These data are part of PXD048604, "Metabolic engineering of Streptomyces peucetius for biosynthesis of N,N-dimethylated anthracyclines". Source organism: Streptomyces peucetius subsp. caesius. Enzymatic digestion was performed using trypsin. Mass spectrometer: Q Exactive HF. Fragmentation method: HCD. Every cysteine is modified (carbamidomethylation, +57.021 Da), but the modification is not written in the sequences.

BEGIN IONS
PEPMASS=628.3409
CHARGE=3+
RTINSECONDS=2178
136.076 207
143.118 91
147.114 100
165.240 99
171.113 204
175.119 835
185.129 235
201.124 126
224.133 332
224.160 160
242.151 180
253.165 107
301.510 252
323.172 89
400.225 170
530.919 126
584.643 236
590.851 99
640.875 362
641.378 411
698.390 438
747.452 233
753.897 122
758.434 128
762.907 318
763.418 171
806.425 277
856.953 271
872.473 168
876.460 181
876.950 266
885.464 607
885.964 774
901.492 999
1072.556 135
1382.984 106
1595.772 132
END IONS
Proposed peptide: IGTSEDTYIRPLAYKR (prob. 0.99)
Modifications: none | Precursor mass error: +3.2 ppm | Share of listed intensity explained: 59% | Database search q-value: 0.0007 | Observed mass: 1882.001 Da | Residues whose order the peaks leave open: T7-R10, P11-K15
Marked peaks:
m/z 136.076: Y immonium
m/z 143.118: a2
m/z 171.113: b2
m/z 175.119: y1
m/z 185.129: internal LA
m/z 640.875: y10++
m/z 641.378: y10++ iso1
m/z 698.390: y11++
m/z 747.452: y6
m/z 762.907: y12++
m/z 806.425: y13++
m/z 856.953: y14++
m/z 876.460: y15-H2O++
m/z 876.950: y15-NH3++
m/z 885.464: y15++
m/z 885.964: y15++ iso1